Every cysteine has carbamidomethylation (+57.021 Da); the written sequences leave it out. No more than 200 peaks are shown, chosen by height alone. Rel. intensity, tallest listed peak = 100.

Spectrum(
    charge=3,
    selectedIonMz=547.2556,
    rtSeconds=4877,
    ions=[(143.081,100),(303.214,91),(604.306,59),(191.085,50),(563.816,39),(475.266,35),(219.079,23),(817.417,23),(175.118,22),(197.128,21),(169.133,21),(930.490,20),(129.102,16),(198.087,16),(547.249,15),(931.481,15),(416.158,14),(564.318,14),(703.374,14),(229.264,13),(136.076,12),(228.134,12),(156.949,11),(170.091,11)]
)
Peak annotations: y1 175.118, y2 303.214, y4 475.266, y5 604.306, y6 703.374, y7 817.417, y8 930.490, y10++ 563.816, b2 219.079, b4-H3PO4 416.158, a2 191.085, internal PV-CO 169.133, internal PV 197.128, internal LN 228.134, y10++ M+1 564.318
ID: SMS[Phospho]QPVLNVEGDKR
Estimated confidence: very likely, 85%
Alternative assignments: S[Phospho]MSQPVLNVEGDKR (long shot, 10%)
Mods: phosphorylation on S3 | Formula: C64H111N20O26PS | Monoisotopic mass: 1638.7437 Da | Share of listed intensity explained: 69% | Bond coverage: 9 of 13 | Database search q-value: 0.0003 | From protein: Spindle-defective protein 5 (spd-5, P91349) | Observed mass: 1638.745 Da | Order not shown by the fragments: S1-M2, S3-Q4, P5-V6, G11-D12

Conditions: Sample species: Caenorhabditis elegans. Protein digestion was performed with trypsin. Instrument = Q Exactive HF; fragmentation = HCD.